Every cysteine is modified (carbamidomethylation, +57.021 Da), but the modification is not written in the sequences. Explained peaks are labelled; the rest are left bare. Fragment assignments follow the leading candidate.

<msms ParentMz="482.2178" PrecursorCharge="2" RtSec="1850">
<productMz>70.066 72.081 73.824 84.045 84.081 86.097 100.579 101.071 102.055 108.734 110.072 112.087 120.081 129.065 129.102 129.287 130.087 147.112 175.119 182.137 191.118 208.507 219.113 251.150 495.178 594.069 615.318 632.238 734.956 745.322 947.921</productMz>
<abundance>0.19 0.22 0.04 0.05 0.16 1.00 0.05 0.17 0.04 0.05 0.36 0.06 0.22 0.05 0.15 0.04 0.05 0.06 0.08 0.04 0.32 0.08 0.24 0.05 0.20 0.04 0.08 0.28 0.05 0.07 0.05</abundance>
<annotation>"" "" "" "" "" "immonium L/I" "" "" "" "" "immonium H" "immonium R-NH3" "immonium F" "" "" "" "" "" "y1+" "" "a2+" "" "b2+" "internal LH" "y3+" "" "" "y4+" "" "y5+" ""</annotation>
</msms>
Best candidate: AFLHCCR
Confidence: 0.95
Mods: only the fixed ones; Elemental formula: C40H62N14O10S2; Error: -0.4 ppm; Matched intensity: 63%; Bond coverage: 4 of 6; Species: Taeniopygia guttata; Observed mass: 962.421 Da; Residues whose order the peaks leave open: A1-F2

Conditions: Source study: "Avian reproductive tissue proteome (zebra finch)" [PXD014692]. The sample analysed here came from Taeniopygia guttata. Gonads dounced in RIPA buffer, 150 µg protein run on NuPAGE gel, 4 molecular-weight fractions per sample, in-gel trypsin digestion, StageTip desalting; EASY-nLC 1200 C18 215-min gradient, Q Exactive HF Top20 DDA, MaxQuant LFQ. The sample: run type: fraction series; extract: RIPA buffer protein extract, SDS-PAGE in-gel tryptic digest. Protease for the digest: trypsin. Fragmentation type: HCD.